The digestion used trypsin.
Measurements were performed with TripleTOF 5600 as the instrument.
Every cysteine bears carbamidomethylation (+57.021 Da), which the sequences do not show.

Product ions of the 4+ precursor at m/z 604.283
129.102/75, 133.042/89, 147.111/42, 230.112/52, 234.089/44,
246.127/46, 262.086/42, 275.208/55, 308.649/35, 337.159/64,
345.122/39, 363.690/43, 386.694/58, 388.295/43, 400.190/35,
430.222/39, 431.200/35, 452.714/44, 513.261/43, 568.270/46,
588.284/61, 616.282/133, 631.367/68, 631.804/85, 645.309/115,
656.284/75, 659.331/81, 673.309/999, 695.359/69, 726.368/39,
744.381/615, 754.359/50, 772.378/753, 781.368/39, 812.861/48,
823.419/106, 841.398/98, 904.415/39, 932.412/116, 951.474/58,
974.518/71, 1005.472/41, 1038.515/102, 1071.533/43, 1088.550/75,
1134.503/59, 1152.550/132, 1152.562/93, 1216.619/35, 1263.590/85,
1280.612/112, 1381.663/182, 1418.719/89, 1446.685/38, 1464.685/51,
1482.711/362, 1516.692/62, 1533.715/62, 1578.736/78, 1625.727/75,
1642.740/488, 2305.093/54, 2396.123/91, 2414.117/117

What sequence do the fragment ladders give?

Precursor at m/z 604.283 and 4+, hence neutral mass 2413.103 Da.

y fragments, read from the C-terminus, starting with one water and one proton (19.018):
y1 147.111: +128.093 = K
y2 275.208: +128.097 = K
y3 388.295: +113.087 = L/I
y5 695.359: +307.064 = possibly C(+57.02) + M(+15.99)
y6 823.419: +128.060 = Q
y7 951.474: +128.055 = Q
y8 1038.515: +87.041 = S
y9 1152.550: +114.035 = N
y10 1280.612: +128.062 = Q
y11 1381.663: +101.051 = T
y12 1482.711: +101.048 = T
y13 1642.740: +160.029 = C(+57.02)
How far from the last y ion to MH+? 771.37 = a gap of unknown composition

From a start of one proton (1.007), the b ions read from the N-terminal end:
b? 430.222: +429.215 = a gap of unknown composition
b? 616.282: +186.060 = possibly W, or A + D, or E + G
b? 673.309: +57.027 = G
b? 772.378: +99.069 = V
b? 932.412: +160.034 = C(+57.02)
b? 1134.503: +202.091 = possibly A + M, or T + T

Partial sequence: {429.215}{186.060}GVCTTQNSQQ{307.064}LKK. Each L may be isoleucine.

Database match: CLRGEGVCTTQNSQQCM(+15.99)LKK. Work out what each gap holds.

429.215 = C(+57.02)LR (calculated 429.216)
186.060 = GE (calculated 186.064)
307.064 = C(+57.02)M(+15.99) (calculated 307.066)
The whole peptide comes to 2413.097 Da, against 2413.103 measured.

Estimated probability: 0.99
Peak identities: 129.102 y1-H2O; 133.042 a1; 147.111 y1; 230.112 internal TQ; 246.127 a2; 262.086 internal CT; 275.208 y2; 308.649 b5^2; 337.159 b6^2; 386.694 b7^2; 388.295 y3; 430.222 b3; 568.270 y9-NH3^2; 588.284 p-CH4SO^4; 616.282 b5; 631.804 y10-H2O^2; 656.284 b6-NH3; 673.309 b6; 695.359 y5; 744.381 a7; 754.359 b7-H2O; 772.378 b7; 812.861 y13-H2O^2; 823.419 y6; 904.415 a8; 932.412 b8; 951.474 y7; 974.518 y8-CH4SO; 1038.515 y8; 1088.550 y9-CH4SO; 1134.503 b10; 1152.550 y9; 1216.619 y10-CH4SO; 1263.590 y10-NH3; 1280.612 y10; 1381.663 y11; 1464.685 y12-H2O; 1482.711 y12; 1578.736 y13-CH4SO; 1625.727 y13-NH3; 1642.740 y13; 2414.117 p